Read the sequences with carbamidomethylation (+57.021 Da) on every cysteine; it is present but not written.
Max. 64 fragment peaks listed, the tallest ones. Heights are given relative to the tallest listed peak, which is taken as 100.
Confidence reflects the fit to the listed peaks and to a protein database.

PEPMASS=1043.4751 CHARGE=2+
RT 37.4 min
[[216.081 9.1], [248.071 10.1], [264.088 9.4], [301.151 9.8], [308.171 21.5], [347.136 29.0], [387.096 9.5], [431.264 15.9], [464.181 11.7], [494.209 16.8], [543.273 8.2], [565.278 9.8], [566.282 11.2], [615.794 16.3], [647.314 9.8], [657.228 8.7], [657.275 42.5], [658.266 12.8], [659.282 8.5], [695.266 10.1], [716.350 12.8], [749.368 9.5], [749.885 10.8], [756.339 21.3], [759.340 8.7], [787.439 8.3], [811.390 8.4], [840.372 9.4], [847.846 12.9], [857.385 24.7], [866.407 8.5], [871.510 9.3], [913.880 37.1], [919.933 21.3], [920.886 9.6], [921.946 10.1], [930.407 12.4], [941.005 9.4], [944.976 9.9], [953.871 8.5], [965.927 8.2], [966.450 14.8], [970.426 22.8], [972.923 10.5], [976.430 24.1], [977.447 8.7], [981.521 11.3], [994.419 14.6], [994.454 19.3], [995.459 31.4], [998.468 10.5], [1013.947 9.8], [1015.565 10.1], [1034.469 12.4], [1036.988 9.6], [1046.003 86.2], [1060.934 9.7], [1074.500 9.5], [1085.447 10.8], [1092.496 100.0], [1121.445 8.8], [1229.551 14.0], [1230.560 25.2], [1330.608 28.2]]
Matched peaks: y(4) (431.264), y(8) (866.407), y(9) (995.459), y(10) (1092.496), y(11) (1229.551), y(12) (1330.608), y(16)(2+) (919.933), b(2) (248.071), b(3) (347.136), b(4) (494.209), b(5) (657.275), b(6) (756.339), b(7) (857.385), b(8) (994.454), b(16)(2+) (913.880), b(17)(2+) (970.426), y(9)-H2O (977.447), y(10)-H2O (1074.500), b(8)-H2O (976.430), b(15)-H2O(2+) (847.846), a(8) (966.450), prec-H2O(2+) (1034.469)
Top candidate: SCVFYVTHPESCSTGNIK - confident, 99%
Chemical formula: C89H136N24O30S2
Theoretical neutral mass: 2084.9296 Da
Error: +2.9 ppm
Bonds covered: 12 of 17
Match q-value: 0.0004
Observed mass: 2084.936 Da

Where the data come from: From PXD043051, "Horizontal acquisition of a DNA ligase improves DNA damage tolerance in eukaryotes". The sample analysed here came from Adineta vaga. Sample conditions: material: whole animal soluble protein extract. Protease: trypsin. What were the spectra measured on? timsTOF Pro.